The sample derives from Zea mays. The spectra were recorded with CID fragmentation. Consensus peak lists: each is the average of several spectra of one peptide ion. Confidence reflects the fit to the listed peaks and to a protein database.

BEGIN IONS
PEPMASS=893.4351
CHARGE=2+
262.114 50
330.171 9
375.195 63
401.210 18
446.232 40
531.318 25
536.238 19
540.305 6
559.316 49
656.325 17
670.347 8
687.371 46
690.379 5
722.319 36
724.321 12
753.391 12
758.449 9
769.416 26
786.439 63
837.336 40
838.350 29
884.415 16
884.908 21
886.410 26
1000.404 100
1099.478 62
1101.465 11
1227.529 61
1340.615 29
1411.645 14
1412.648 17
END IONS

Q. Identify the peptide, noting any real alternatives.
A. FNLALQVYDWMTER
Match probability: 99%

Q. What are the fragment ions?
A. 262.114 b2, 375.195 b3, 446.232 b4, 531.318 a5, 536.238 y4, 559.316 b5, 670.347 b6-NH3, 687.371 b6, 722.319 y5, 758.449 a7, 769.416 b7-NH3, 786.439 b7, 837.336 y6, 838.350 y6 13C, 884.415 precursor-H2O²⁺, 884.908 precursor-NH3²⁺, 1000.404 y7, 1099.478 y8, 1227.529 y9, 1340.615 y10, 1411.645 y11, 1412.648 y11 13C